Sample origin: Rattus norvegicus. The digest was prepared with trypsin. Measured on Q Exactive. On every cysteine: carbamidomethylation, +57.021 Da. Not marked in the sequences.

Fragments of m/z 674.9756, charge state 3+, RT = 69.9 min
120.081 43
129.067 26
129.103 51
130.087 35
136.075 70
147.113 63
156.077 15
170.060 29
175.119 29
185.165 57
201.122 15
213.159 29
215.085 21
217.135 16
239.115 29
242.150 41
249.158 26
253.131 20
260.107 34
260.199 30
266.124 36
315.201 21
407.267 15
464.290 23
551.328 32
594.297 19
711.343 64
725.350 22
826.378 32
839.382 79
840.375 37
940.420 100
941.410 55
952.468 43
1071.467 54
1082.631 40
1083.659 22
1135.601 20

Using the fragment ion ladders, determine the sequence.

The 3+ precursor ion, m/z 674.9756, has neutral mass 2021.905 Da.

With water plus a proton (19.018) as the starting point, the y ladder from the C-terminus reads:
y1 147.113: +128.095 = K
y2 260.199: +113.086 = L/I
y3 407.267: +147.068 = F
y4 464.290: +57.023 = G
y5 551.328: +87.038 = S
y6 711.343: +160.015 = C(+57.02)
y7 826.378: +115.035 = D
y8 940.420: +114.042 = N
y9 1071.467: +131.047 = M
Gap between the last y ion and the whole peptide (MH+): 951.45 = a gap (residues unknown)

b ladder from the N-terminus, baseline proton = 1.007:
b ion 129.067: +128.060 = a mass that would fit Q, or A + G
b ion 260.107: +131.040 = M
b ion 725.350: +465.243 = a gap (residues unknown)
b ion 839.382: +114.032 = N
b ion 952.468: +113.086 = L/I

Putting the steps together: [gap 128.060]M[gap 465.243]NLMNDCSGFLK. This is not a full sequence. L stands for leucine or isoleucine, which have the same mass.

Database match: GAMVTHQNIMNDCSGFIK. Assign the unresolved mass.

GA accounts for the 128.060 gap (calc. 128.059).
VTHQ accounts for the 465.243 gap (calc. 465.234).
Peptide mass: 2021.912 Da (calculated).

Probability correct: 0.99
Ion assignments:
- y1, 147.11
- y2, 260.20
- y3, 407.27
- y4, 464.29
- y5, 551.33
- y6, 711.34
- y7, 826.38
- y8, 940.42
- y9, 1071.47
- b2, 129.07
- b3, 260.11
- b7, 725.35
- b8, 839.38
- b9, 952.47
- y1-H2O, 129.10
- y1-NH3, 130.09
- internal VT, 201.12
- internal TH, 239.12
- internal HQ, 266.12
- Imm-F, 120.08